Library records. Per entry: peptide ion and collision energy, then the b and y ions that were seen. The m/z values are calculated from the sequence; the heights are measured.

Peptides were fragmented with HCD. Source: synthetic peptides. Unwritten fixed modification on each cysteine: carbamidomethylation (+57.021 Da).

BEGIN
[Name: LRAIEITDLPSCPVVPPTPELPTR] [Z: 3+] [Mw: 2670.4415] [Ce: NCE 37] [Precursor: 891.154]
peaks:
175.119 / 7 (y1);
270.192 / 1 (b2);
341.230 / 1 (b3);
356.703 / 9 (y6^2);
373.219 / 10 (y3);
407.227 / 2 (y7^2);
454.314 / 3 (b4);
455.753 / 4 (y8^2);
456.761 / 4 (b8^2);
486.303 / 18 (y4);
504.280 / 38 (y9^2);
583.356 / 10 (b5);
615.346 / 3 (y5);
696.440 / 6 (b6);
712.399 / 26 (y6);
797.488 / 2 (b7);
813.446 / 5 (y7);
910.499 / 23 (y8);
912.515 / 69 (b8);
1007.552 / 100 (y9);
1025.599 / 32 (b9);
1106.620 / 9 (y10);
1122.652 / 1 (b10);
1205.689 / 3 (y11);
1209.684 / 4 (b11);
1279.686 / 4 (y23^2);
1302.742 / 11 (y12);
1369.714 / 9 (b12);
1565.836 / 2 (b14);
1664.904 / 2 (b15)
END

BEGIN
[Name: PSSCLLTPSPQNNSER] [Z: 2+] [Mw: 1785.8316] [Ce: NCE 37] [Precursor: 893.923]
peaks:
175.119 / 9 (y1);
185.092 / 7 (b2);
272.124 / 7 (b3);
304.162 / 1 (y2);
391.194 / 3 (y3);
432.155 / 17 (b4);
466.215 / 1 (y8^2);
505.237 / 4 (y4);
545.239 / 10 (b5);
619.279 / 4 (y5);
658.323 / 2 (b6);
747.338 / 1 (y6);
844.391 / 15 (y7);
845.397 / 1 (y15^2);
931.423 / 7 (y8);
1028.476 / 100 (y9);
1129.523 / 35 (y10);
1242.607 / 25 (y11);
1355.691 / 7 (y12);
1515.722 / 3 (y13);
1602.754 / 2 (y14);
1689.786 / 1 (y15)
END

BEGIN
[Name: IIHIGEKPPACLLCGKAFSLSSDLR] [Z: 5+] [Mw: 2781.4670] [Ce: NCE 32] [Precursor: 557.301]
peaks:
175.119 / 22 (y1);
227.175 / 19 (b2);
245.635 / 3 (y4^2);
288.203 / 100 (y2);
289.151 / 13 (y5^2);
364.234 / 44 (b3);
403.230 / 28 (y3);
477.318 / 10 (b4);
490.262 / 55 (y4);
528.814 / 4 (b10^2);
577.294 / 83 (y5);
590.820 / 3 (y11^2);
608.829 / 20 (b11^2);
663.382 / 12 (b6);
665.371 / 24 (b12^2);
669.362 / 9 (b18^3);
670.835 / 12 (y12^2);
690.378 / 6 (y6);
698.373 / 8 (b19^3);
707.371 / 4 (y19^3);
721.913 / 9 (b13^2);
727.377 / 8 (y13^2);
769.393 / 4 (y21^3);
791.477 / 5 (b7);
801.928 / 6 (b14^2);
830.439 / 12 (b15^2);
924.479 / 6 (y8);
995.516 / 3 (y9)
END

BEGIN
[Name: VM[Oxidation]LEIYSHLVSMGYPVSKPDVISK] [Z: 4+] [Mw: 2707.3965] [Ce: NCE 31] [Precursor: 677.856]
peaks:
147.113 / 27 (y1);
234.145 / 37 (y2);
247.111 / 74 (b2);
360.195 / 19 (b3);
437.256 / 9 (y8^2);
446.297 / 12 (y4);
489.238 / 11 (b4);
495.242 / 15 (b8^2);
535.316 / 100 (y10^2);
551.784 / 16 (b9^2);
561.324 / 6 (y5);
601.318 / 6 (b10^2);
602.322 / 10 (b5);
616.848 / 7 (y11^2);
619.669 / 7 (y17^3);
644.834 / 7 (b11^2);
645.359 / 23 (y12^2);
648.680 / 6 (y18^3);
658.377 / 55 (y6);
703.035 / 14 (y19^3);
710.879 / 8 (y13^2);
738.865 / 19 (b13^2);
740.729 / 33 (y20^3);
754.395 / 32 (y14^2);
783.743 / 25 (y21^3);
786.472 / 11 (y7);
803.929 / 28 (y15^2);
821.438 / 66 (y22^3);
860.471 / 14 (y16^2);
870.450 / 11 (y23^3);
873.504 / 41 (y8);
1069.625 / 42 (y10);
1476.723 / 7 (b13)
END

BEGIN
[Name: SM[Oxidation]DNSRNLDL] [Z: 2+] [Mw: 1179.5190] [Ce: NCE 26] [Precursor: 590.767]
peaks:
132.102 / 13 (y1);
235.075 / 34 (b2);
247.129 / 36 (y2);
350.102 / 8 (b3);
360.213 / 3 (y3);
411.164 / 17 (b7^2);
464.145 / 4 (b4);
467.706 / 21 (b8^2);
525.219 / 100 (b9^2);
547.251 / 6 (y9^2);
630.357 / 8 (y5);
707.278 / 8 (b6);
717.389 / 15 (y6);
821.321 / 15 (b7);
831.432 / 22 (y7);
934.405 / 39 (b8);
946.459 / 94 (y8);
1049.432 / 26 (b9)
END

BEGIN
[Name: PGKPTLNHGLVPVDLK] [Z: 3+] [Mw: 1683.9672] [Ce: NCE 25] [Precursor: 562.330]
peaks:
147.113 / 13 (y1);
155.081 / 4 (b2);
260.197 / 65 (y2);
283.176 / 27 (b3);
423.235 / 27 (b8^2);
451.746 / 14 (b9^2);
489.293 / 12 (y9^2);
508.288 / 20 (b10^2);
557.822 / 31 (b11^2);
571.345 / 26 (y5);
653.380 / 3 (y12^2);
670.413 / 9 (y6);
701.906 / 86 (y13^2);
708.404 / 7 (b7);
713.396 / 100 (b14^2);
765.954 / 4 (y14^2);
769.938 / 11 (b15^2);
783.497 / 9 (y7);
794.464 / 22 (y15^2);
840.519 / 25 (y8);
1114.637 / 9 (b11)
END

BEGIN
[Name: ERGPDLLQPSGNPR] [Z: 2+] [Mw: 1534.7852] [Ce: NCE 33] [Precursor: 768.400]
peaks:
175.119 / 10 (y1);
272.172 / 23 (y2);
286.151 / 29 (b2);
343.172 / 8 (b3);
386.215 / 2 (y3);
391.214 / 1 (b7^2);
440.225 / 1 (b4);
443.236 / 5 (y4);
455.243 / 1 (b8^2);
530.268 / 3 (y5);
555.252 / 100 (b5);
597.317 / 2 (y11^2);
625.828 / 2 (y12^2);
627.321 / 56 (y6);
632.818 / 1 (b12^2);
668.336 / 6 (b6);
703.879 / 70 (y13^2);
755.379 / 24 (y7);
781.420 / 9 (b7);
868.464 / 16 (y8);
909.479 / 25 (b8);
981.548 / 73 (y9);
1093.564 / 2 (b10);
1096.575 / 2 (y10);
1150.585 / 2 (b11);
1193.627 / 7 (y11);
1250.649 / 25 (y12);
1264.628 / 15 (b12);
1361.681 / 3 (b13)
END

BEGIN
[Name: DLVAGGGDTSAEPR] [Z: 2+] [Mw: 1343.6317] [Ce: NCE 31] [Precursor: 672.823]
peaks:
175.119 / 5 (y1);
229.118 / 97 (b2);
272.172 / 32 (y2);
328.187 / 53 (b3);
399.224 / 10 (b4);
401.214 / 7 (y3);
456.245 / 2 (b5);
472.251 / 7 (y4);
473.715 / 3 (y10^2);
509.233 / 12 (y11^2);
513.267 / 2 (b6);
558.768 / 8 (y12^2);
559.283 / 12 (y5);
660.331 / 20 (y6);
775.358 / 7 (y7);
832.380 / 14 (y8);
889.401 / 28 (y9);
946.422 / 100 (y10);
1017.460 / 92 (y11);
1116.528 / 9 (y12)
END

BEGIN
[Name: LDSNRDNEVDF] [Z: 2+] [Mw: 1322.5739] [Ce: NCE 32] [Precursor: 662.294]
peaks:
166.086 / 38 (y1);
229.118 / 17 (b2);
281.113 / 45 (y2);
316.150 / 1 (b3);
380.182 / 1 (y3);
408.186 / 3 (b7^2);
430.193 / 1 (b4);
472.707 / 10 (b8^2);
522.241 / 1 (b9^2);
579.755 / 1 (b10^2);
586.294 / 4 (b5);
701.321 / 6 (b6);
815.364 / 20 (b7);
894.395 / 1 (y7);
944.407 / 100 (b8);
1008.438 / 2 (y8);
1043.475 / 30 (b9);
1095.470 / 11 (y9);
1158.502 / 23 (b10);
1210.497 / 7 (y10)
END